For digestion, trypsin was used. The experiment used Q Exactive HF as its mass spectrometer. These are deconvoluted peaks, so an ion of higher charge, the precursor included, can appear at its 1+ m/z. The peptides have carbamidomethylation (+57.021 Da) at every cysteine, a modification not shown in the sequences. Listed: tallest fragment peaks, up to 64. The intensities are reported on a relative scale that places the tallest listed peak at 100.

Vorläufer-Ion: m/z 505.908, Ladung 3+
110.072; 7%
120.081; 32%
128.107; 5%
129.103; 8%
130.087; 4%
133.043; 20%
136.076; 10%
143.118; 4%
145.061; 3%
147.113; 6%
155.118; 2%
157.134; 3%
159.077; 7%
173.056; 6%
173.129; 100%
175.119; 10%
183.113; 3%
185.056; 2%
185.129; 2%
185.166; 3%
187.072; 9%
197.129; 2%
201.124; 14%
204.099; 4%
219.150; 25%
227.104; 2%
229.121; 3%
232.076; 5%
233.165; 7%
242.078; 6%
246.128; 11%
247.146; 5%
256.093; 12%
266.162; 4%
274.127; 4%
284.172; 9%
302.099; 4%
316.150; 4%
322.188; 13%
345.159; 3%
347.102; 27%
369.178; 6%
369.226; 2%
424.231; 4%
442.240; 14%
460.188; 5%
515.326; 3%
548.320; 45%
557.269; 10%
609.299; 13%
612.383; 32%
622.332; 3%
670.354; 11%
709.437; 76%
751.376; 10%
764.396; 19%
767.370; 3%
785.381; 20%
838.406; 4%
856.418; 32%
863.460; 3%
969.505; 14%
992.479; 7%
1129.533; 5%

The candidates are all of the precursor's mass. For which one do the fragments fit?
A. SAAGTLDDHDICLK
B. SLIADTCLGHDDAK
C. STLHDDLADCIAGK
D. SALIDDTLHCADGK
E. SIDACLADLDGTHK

SIDACLADLDGTHK (E). Matched b and y ion counts: 2 for A, 2 for B, 1 for C, 2 for D and 11 for E.

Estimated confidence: 99%
Explained peaks: 173.129 [a2+], 856.418 [y8+], 347.102 [internal-DAC], 133.043 [immonium C(cam)], 785.381 [y7+], 201.124 [b2+], 442.240 [y4+], 969.505 [y9+], 670.354 [y6+], 557.269 [y5+], 284.172 [y2+], 129.103 [y1-H2O+], 110.072 [immonium H], 369.178 [b4-H2O+], 147.113 [y1+], 1129.533 [y10+], 460.188 [internal-IDAC], 266.162 [y2-H2O+], 316.150 [b3+], 838.406 [y8-H2O+], 424.231 [y4-H2O+], 130.087 [y1-NH3+], 767.370 [y7-H2O+], 345.159 [internal-ACL], 183.113 [b2-H2O+]